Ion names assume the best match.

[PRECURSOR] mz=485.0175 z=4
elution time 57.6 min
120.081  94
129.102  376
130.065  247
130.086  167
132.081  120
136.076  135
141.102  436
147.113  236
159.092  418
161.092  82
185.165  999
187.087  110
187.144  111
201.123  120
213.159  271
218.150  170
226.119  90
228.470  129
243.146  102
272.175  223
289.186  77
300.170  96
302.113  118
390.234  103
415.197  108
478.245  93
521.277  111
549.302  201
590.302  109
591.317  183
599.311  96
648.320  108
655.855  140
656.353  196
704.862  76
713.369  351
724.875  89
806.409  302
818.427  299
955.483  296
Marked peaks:
147.113 → y1 +K
218.150 → y2 +A
289.186 → y3 +A
390.234 → y4 +T
648.320 → y6 +EE
818.427 → y8 +GL
955.483 → y9 +H
478.245 → y9++
599.311 → y11++ +NK
655.855 → y12++ +I
713.369 → y13++ +D
806.409 → y14++ +W
213.159 → b2 +LV
129.102 → y1-H2O
130.086 → y1-NH3
201.123 → y2-NH3
704.862 → y13-NH3++
185.165 → a2
243.146 → int(NK)
272.175 → int(LW-CO)
300.170 → int(LW)
302.113 → int(WD)
415.197 → int(LWD)
159.092 → Imm-W
656.353 → y12++ 13C
Candidates, best first: {"LVLWDINKHGLEETAAK": 0.99}
Modified residues: none; Chemical formula: C88H141N23O26; Explained intensity: 71%; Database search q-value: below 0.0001; Protein match: Estradiol 17-beta-dehydrogenase 11 (HSD17B11, Q8NBQ5); Location: 63-79; Precursor neutral mass: 1936.041 Da; Residues the ladder does not order: L1-V2, N7-K8, G10-L11

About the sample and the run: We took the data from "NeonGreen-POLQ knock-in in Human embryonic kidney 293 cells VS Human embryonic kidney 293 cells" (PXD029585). The analysed material came from Homo sapiens. Sample conditions: strain: HEK-293T; material: nuclear extract; extract: mNeonGreen-Trap immunoprecipitation. The sample was digested using trypsin. Instrument and fragmentation method: Orbitrap Exploris 480, HCD.